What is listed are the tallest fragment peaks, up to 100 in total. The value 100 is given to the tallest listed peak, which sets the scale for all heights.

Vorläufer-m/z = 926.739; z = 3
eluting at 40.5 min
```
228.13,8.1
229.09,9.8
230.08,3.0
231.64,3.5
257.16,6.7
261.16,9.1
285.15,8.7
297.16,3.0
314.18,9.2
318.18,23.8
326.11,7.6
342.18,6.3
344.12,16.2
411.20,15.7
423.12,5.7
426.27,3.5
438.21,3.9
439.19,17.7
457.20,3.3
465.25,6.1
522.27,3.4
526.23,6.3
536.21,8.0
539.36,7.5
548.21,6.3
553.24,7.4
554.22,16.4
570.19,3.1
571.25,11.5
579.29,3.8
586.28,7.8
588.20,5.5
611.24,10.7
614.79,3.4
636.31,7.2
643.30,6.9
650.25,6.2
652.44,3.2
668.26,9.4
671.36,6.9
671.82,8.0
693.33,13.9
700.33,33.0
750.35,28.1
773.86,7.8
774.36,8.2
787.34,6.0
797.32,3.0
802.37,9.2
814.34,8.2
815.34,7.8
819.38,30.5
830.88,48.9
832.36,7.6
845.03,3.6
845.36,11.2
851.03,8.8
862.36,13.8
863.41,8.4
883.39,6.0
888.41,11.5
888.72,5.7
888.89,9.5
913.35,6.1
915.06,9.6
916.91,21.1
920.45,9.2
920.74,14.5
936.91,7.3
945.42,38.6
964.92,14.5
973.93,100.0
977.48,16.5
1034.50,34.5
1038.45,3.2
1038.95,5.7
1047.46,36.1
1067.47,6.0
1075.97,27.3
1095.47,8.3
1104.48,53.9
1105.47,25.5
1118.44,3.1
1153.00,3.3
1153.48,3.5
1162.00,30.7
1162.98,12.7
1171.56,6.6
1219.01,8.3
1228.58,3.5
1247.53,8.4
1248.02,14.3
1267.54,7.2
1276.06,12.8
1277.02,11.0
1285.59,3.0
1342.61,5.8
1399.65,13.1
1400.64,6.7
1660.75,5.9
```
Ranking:
- GGLGGNDGGFGGGDGGFGGGGHGGGLGGGGGFGGGK [0.99]
Calculated monoisotopic mass: 2777.1927 Da; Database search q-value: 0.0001; Species: Psylliodes chrysocephalus; Neutral mass: 2777.195 Da; Order not shown by the fragments: G13-D14, G25-L26, G34-K36
Assigned peaks: 261.16 [y3], 318.18 [y4], 465.25 [y5], 522.27 [y6], 579.29 [y7], 636.31 [y8], 693.33 [y9], 750.35 [y10], 920.45 [y12], 977.48 [y13], 1034.50 [y14], 1171.56 [y15], 586.28 [y15 2+], 1228.58 [y16], 614.79 [y16 2+], 1285.59 [y17], 643.30 [y17 2+], 1342.61 [y18], 671.82 [y18 2+], 1399.65 [y19], 700.33 [y19 2+], 773.86 [y20 2+], 802.37 [y21 2+], 1660.75 [y22], 830.88 [y22 2+], 916.91 [y24 2+], 945.42 [y25 2+], 973.93 [y26 2+], 1047.46 [y27 2+], 1075.97 [y28 2+], 1104.48 [y29 2+], 1162.00 [y30 2+], 1219.01 [y31 2+], 1247.53 [y32 2+], 851.03 [y33 3+], 888.72 [y34 3+], 228.13 [b3], 285.15 [b4], 342.18 [b5], 571.25 [b7], 832.36 [b10], 1118.44 [b14], 936.91 [y25-NH3 2+], 964.92 [y26-H2O 2+], 1038.45 [y27-H2O 2+], 1038.95 [y27-NH3 2+], 1067.47 [y28-NH3 2+], 1095.47 [y29-H2O 2+], 1153.00 [y30-H2O 2+], 1153.48 [y30-NH3 2+], 1267.54 [y33-NH3 2+], 438.21 [b6-H2O], 439.19 [b6-NH3], 553.24 [b7-H2O], 554.22 [b7-NH3], 611.24 [b8-NH3], 668.26 [b9-NH3], 814.34 [b10-H2O], 815.34 [b10-NH3], 257.16 [a4], 314.18 [a5], 920.74 [precursor-H2O 3+], 229.09 [GGN internal], 230.08 [ND internal], 344.12 [GGND internal], 774.36 [y20 2+ iso1], 1248.02 [y32 2+ iso1]

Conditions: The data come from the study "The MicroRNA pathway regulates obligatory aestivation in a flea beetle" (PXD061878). The sample was taken from Psylliodes chrysocephalus. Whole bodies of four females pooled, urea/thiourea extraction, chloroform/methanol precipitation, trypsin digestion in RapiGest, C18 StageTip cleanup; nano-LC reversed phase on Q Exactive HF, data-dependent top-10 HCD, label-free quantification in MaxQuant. Sample details: material: whole body, adult females (pool of 4). Proteolysis: trypsin. Acquired with HCD fragmentation.